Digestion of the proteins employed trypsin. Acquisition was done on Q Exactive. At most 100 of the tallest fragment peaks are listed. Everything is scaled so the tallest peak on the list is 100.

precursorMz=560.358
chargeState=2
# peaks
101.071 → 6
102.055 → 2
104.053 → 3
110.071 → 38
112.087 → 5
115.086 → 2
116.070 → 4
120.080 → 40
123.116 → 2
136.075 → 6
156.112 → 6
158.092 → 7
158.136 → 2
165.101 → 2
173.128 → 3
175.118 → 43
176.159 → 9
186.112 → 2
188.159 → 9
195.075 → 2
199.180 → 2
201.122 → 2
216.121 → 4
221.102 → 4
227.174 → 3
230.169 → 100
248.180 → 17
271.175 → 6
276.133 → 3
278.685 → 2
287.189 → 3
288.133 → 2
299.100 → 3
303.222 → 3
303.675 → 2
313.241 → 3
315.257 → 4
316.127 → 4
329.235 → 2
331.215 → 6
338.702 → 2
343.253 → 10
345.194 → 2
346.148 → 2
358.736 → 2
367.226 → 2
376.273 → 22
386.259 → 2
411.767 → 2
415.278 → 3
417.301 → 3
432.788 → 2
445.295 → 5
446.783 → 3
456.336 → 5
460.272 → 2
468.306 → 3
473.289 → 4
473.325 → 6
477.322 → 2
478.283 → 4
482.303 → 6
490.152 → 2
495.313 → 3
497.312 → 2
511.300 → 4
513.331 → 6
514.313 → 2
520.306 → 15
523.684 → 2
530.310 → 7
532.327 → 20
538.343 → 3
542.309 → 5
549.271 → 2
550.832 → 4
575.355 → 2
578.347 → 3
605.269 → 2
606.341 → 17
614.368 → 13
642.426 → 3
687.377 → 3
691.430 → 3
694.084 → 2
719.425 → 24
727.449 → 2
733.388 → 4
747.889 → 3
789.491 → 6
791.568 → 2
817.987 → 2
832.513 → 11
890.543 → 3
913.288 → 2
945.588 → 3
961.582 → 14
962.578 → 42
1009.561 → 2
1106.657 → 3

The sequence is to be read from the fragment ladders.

Since the precursor at m/z 560.358 has charge 2+, its neutral mass is 1118.701 Da.

y ions: C-terminus first, starting mass water plus a proton (19.018):
y1 175.118: +156.100 = R
y? 642.426: +467.308 = a gap, not read here
y? 789.491: +147.065 = F
Step from the last y ion to MH+: 330.22 = T with the terminal +229.16

The b series is read from the N-terminus and starts from a proton (1.007):
b1 331.215: +330.208 = T with the terminal +229.16
b2 478.283: +147.068 = F
b3 606.341: +128.058 = Q
b4 719.425: +113.084 = L/I
b5 832.513: +113.088 = L/I
b6 945.588: +113.075 = L/I
From the last b ion to the whole peptide (MH+ - H2O): 156.11 = R

The peptide matched here is [TMT6plex]-TFQLILR; its mass is calculated as 1118.701 Da. These steps cannot tell L from I.

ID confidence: 0.95
Fragment matches:
y1: 175.118
y5: 642.426
y6: 789.491
b1: 331.215
b2: 478.283
b3: 606.341
b4: 719.425
b5: 832.513
b6: 945.588
y1-NH3: 158.092
y2-NH3: 271.175
b2-H2O: 460.272
a1: 303.222
a3: 578.347
a4: 691.430
Q immonium: 101.071
R-NH3 immonium: 112.087
F immonium: 120.080
whole tag: 230.169